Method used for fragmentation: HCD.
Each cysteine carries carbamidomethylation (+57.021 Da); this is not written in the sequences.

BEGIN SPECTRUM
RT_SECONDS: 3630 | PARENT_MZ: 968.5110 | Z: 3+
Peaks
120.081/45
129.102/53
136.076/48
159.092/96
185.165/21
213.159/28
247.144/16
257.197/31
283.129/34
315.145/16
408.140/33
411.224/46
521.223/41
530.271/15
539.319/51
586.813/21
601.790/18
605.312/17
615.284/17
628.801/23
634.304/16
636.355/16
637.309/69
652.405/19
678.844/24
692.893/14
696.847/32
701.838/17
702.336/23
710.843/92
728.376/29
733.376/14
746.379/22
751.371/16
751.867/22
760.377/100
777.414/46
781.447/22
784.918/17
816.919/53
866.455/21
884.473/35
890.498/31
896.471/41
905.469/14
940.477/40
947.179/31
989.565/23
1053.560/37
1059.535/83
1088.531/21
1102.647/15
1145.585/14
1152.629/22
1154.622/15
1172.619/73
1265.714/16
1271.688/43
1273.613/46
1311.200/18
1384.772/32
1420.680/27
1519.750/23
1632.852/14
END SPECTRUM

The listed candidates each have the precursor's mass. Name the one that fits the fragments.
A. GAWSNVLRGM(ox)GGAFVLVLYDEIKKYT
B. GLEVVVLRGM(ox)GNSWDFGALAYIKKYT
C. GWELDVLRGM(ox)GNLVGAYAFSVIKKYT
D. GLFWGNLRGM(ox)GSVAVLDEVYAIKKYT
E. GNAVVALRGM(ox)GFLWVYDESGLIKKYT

Answer: A
Matched b and y ions: 28 for A, 5 for B, 5 for C, 5 for D and 5 for E.

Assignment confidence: high
Explained peaks:
  120.081 immonium F
  136.076 immonium Y
  159.092 immonium W
  185.165 internal VL-CO
  213.159 internal VL
  247.144 internal FV
  257.197 internal KK
  283.129 y2
  315.145 b3
  408.140 internal YDE
  411.224 y3
  521.223 internal LYDE
  530.271 y8 2+
  539.319 y4
  586.813 y9 2+
  601.790 b12 2+
  615.284 b6
  628.801 b13-NH3 2+
  637.309 b13 2+
  652.405 y5
  692.893 y11 2+
  701.838 b14-H2O 2+
  702.336 b14-NH3 2+
  710.843 b14 2+
  728.376 b7
  751.371 b15-H2O 2+
  751.867 b15-NH3 2+
  760.377 b15 2+
  781.447 y6
  816.919 b16 2+
  866.455 b17 2+
  884.473 b8
  896.471 y7
  947.179 precursor-CH4SO 3+
  1059.535 y8
  1088.531 b10
  1172.619 y9
  1271.688 y10
  1273.613 b13
  1311.200 b24 2+
  1384.772 y11
  1420.680 b14
  1519.750 b15